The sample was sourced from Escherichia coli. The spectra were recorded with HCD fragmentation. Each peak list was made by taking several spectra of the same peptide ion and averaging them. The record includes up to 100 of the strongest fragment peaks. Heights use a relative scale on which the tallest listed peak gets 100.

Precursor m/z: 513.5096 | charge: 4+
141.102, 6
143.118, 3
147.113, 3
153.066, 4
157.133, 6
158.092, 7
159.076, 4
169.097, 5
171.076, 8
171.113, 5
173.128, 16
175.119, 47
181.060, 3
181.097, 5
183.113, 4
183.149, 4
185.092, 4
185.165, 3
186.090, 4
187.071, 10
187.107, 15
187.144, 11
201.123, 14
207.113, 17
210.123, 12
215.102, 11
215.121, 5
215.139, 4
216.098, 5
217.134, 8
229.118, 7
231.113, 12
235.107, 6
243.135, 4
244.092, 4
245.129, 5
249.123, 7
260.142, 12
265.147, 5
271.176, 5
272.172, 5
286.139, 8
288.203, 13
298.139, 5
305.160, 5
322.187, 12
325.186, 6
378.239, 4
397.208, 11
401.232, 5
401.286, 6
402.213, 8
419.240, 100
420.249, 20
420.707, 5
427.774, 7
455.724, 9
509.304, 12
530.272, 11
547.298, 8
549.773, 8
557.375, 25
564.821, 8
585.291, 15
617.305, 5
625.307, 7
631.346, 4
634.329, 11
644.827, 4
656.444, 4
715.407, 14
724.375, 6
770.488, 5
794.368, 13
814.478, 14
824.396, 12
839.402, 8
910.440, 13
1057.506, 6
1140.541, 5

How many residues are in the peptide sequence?
Number of residues: 17.

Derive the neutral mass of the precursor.
2050.009 Da, from (m/z − 1.00728) × 4.

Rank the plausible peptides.
MKPQVYHVDAFTSQPFR 99%

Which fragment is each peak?
158.09 -> y1-NH3; 175.12 -> y1; 210.12 -> y3 2+; 260.14 -> b2; 286.14 -> VDA internal; 305.16 -> y2-NH3; 322.19 -> y2; 325.19 -> PQV internal; 401.23 -> y3-H2O; 402.21 -> y3-NH3; 419.24 -> y3; 420.25 -> y3 13C; 530.27 -> y4-NH3; 547.30 -> y4; 549.77 -> b9 2+; 585.29 -> b10 2+; 617.31 -> y5-NH3; 625.31 -> PQVYH internal; 634.33 -> y5; 724.38 -> PQVYHV internal; 839.40 -> y14-NH3 2+

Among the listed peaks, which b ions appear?
b2, b9 and b10.

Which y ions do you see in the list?
y1, y2, y3, y4 and y5.